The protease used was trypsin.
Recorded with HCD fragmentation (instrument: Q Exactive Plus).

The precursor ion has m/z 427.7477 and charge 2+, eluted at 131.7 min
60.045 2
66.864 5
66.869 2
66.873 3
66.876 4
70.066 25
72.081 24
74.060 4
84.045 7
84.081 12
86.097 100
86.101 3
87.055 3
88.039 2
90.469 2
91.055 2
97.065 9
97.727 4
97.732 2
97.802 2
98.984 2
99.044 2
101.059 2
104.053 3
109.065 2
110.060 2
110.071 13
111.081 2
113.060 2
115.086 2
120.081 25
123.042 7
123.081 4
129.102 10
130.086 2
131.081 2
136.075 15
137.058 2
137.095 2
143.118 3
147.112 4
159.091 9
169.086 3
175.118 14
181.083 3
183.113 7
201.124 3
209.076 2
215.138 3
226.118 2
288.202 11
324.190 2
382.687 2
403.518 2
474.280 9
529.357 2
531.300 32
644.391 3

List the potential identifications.
[Gln->pyro-Glu]-QVLGWIR, confident, 98%

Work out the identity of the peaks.
175.12 [y1] | 288.20 [y2] | 474.28 [y3] | 531.30 [y4] | 644.39 [y5] | 324.19 [b3] | 84.05 [a1] | 183.11 [a2] | 72.08 [imm. V] | 86.10 [imm. L/I] | 159.09 [imm. W]